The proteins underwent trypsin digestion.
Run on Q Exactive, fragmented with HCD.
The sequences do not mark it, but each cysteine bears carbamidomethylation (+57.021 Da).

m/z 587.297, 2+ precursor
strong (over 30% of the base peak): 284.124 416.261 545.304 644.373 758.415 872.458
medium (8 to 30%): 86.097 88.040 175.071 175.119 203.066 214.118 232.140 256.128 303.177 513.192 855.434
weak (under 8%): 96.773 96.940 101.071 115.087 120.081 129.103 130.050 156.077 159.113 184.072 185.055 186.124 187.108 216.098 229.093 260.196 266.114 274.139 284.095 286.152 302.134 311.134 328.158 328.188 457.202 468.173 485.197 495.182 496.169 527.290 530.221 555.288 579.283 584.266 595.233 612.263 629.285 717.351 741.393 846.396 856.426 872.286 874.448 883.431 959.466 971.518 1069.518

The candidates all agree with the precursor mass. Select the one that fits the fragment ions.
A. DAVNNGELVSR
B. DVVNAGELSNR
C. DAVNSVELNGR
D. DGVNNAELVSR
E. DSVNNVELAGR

Candidate E. Per candidate, the matched b and y ions number 1 for A, 1 for B, 2 for C, 1 for D and 13 for E.

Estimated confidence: very high
Assigned peaks:
  175.119 y1
  232.140 y2
  303.177 y3
  416.261 y4
  545.304 y5
  644.373 y6
  758.415 y7
  872.458 y8
  971.518 y9
  203.066 b2
  302.134 b3
  530.221 b5
  629.285 b6
  286.152 y3-NH3
  527.290 y5-H2O
  741.393 y7-NH3
  855.434 y8-NH3
  185.055 b2-H2O
  284.124 b3-H2O
  513.192 b5-NH3
  612.263 b6-NH3
  88.040 a1
  175.071 a2
  274.139 a3
  159.113 int. SV-CO
  186.124 int. VN-CO
  187.108 int. SV
  214.118 int. VN
  229.093 int. NN
  328.158 int. VNN
  457.202 int. NNVE
  86.097 immonium L/I